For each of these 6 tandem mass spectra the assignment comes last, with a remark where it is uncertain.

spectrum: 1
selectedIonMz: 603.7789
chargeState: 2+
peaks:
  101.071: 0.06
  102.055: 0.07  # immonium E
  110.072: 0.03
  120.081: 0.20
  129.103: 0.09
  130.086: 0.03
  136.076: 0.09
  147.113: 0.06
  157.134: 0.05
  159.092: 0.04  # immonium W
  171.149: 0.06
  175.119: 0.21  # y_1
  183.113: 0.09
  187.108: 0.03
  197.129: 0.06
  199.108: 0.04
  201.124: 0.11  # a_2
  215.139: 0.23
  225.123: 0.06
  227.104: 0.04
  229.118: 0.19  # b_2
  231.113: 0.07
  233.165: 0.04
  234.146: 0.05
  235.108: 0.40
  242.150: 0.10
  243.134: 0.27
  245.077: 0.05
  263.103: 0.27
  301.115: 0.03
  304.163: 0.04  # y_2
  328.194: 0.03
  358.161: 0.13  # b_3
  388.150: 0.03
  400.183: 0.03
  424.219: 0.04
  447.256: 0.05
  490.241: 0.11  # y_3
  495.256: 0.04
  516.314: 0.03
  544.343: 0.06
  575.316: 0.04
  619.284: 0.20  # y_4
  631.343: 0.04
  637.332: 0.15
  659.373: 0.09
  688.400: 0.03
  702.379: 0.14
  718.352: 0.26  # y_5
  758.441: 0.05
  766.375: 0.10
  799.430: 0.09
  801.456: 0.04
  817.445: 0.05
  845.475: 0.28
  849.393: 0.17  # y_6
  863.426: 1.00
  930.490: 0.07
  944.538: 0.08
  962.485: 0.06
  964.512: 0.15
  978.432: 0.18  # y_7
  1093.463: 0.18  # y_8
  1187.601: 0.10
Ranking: {"LDEMVEWER": "99%"}
Matched intensity: 26% | Organism: Trypanosoma brucei

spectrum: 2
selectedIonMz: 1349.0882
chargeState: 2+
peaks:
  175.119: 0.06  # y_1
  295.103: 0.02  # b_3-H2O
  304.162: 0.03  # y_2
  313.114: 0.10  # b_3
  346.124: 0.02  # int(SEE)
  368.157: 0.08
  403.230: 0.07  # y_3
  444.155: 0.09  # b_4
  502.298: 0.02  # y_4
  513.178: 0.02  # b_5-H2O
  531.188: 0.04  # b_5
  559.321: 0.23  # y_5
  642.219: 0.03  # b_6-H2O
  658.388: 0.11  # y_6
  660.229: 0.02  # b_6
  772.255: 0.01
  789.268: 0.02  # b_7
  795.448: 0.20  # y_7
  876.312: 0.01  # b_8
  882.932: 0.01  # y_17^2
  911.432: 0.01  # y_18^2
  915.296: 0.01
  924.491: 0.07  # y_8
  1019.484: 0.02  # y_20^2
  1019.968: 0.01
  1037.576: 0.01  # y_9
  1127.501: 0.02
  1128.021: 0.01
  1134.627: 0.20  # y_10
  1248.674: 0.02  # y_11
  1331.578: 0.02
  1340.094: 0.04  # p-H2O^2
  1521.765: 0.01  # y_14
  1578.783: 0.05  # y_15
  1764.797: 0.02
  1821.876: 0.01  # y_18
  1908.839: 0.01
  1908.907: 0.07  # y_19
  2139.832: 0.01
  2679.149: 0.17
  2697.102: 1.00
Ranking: {"[Gln->pyro-Glu]-QSNMSEESGGEGGDTNPLEHVGVVER": "99%"}
Matched intensity: 54% | Organism: Trypanosoma brucei

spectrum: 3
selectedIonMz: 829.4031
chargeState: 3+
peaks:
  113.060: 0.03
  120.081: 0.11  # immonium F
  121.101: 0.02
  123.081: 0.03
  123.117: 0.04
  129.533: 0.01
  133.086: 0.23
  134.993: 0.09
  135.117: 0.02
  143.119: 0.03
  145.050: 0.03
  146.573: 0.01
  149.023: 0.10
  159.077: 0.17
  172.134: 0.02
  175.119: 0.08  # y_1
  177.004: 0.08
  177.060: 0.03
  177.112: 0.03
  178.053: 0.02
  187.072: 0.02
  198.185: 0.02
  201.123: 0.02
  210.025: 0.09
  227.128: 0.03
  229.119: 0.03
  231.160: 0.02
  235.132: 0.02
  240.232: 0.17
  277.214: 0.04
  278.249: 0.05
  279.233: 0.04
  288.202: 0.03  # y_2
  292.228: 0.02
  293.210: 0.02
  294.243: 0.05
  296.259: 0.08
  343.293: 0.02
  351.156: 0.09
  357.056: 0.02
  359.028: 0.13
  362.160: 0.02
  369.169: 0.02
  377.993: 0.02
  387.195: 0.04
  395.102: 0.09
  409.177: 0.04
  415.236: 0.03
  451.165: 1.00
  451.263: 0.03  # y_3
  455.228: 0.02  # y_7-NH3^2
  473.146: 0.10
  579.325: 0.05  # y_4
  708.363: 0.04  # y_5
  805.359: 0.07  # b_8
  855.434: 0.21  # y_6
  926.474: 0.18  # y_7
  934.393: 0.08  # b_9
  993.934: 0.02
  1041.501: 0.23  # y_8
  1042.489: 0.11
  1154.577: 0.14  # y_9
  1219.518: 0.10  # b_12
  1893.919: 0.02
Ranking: {"AGLMGM[Oxidation]EVEVEGILDAFEQYLR": "50%", "AGLM[Oxidation]GMEVEVEGILDAFEQYLR": "45%"}
Too few site-determining ions to place the modification firmly.
Organism: Trypanosoma brucei

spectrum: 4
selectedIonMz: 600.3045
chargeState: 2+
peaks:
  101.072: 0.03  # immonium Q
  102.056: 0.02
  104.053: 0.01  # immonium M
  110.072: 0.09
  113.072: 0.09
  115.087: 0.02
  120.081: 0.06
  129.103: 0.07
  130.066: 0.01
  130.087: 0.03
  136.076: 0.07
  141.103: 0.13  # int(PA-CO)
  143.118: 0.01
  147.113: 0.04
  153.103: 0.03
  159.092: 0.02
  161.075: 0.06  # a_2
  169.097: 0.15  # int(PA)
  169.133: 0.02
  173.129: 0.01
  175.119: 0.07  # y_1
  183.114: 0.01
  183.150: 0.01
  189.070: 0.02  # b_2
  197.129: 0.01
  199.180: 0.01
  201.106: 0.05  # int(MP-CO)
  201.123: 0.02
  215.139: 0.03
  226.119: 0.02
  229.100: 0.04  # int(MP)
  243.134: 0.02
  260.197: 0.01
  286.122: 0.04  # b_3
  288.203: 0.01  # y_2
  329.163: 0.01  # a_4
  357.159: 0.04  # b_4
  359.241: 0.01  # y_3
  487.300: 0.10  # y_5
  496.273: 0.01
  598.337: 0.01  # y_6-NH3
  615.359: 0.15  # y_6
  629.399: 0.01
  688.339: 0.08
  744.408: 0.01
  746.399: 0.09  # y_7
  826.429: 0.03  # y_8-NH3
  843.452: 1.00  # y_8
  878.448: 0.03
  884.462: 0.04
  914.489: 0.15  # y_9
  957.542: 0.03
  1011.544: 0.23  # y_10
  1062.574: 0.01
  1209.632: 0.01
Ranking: {"GMPAPMQGAALR": "99%"}
Matched intensity: 71% | Organism: Trypanosoma brucei

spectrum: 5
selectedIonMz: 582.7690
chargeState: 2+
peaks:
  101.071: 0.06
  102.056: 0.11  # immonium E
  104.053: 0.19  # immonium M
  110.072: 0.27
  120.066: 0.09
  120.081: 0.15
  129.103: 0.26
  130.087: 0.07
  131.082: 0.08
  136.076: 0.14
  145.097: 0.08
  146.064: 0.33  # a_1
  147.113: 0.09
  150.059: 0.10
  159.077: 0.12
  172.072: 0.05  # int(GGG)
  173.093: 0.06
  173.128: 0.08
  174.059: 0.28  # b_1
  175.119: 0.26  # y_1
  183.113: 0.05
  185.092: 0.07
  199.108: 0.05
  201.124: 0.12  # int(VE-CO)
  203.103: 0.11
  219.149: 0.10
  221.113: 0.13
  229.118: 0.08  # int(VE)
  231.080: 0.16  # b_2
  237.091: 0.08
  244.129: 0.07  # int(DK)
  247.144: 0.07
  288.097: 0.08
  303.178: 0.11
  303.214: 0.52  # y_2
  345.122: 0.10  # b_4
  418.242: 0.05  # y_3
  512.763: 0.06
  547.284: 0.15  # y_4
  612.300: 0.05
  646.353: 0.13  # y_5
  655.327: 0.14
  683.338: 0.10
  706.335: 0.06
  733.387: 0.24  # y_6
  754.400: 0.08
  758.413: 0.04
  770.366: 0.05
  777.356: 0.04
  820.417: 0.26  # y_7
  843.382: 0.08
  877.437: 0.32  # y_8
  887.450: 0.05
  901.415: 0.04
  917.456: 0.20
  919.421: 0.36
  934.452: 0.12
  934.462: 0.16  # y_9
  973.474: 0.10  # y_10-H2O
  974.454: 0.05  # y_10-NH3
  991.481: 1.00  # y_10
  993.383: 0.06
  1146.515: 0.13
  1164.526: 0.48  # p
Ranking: {"[Acetyl]-MGGGSSVEDKR": "99%"}
Matched intensity: 56% | Organism: Trypanosoma brucei

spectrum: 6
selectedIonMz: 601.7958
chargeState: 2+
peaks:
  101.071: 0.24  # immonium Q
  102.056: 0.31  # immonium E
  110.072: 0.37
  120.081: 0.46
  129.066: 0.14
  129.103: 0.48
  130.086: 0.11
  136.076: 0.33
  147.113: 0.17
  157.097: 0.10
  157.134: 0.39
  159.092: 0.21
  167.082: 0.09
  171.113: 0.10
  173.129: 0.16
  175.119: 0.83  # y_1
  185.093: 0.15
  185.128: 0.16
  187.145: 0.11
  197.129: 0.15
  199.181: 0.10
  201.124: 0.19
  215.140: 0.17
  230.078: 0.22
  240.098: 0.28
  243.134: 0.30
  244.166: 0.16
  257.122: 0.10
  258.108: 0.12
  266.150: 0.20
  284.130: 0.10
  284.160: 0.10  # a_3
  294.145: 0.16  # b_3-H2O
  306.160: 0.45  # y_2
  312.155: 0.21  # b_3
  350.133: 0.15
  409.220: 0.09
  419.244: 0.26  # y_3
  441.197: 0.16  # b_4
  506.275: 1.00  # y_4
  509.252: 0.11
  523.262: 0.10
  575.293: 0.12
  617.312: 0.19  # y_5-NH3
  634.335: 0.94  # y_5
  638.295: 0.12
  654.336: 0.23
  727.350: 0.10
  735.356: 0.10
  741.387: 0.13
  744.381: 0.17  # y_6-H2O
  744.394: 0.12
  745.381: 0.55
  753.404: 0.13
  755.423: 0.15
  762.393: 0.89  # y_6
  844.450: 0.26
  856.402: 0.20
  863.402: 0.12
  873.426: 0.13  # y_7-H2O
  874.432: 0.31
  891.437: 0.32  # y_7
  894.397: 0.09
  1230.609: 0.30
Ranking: {"[Gln->pyro-Glu]-QSLEQQSLMR": "99%"}
Matched intensity: 41% | Organism: Trypanosoma brucei

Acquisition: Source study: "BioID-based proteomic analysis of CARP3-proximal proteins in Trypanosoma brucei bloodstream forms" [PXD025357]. The origin of the sample is Trypanosoma brucei. Proteolytic enzyme: trypsin. Data were collected on Q Exactive. The peak lists were processed by MaxQuant, which moves fragments of known charge to their 1+ m/z.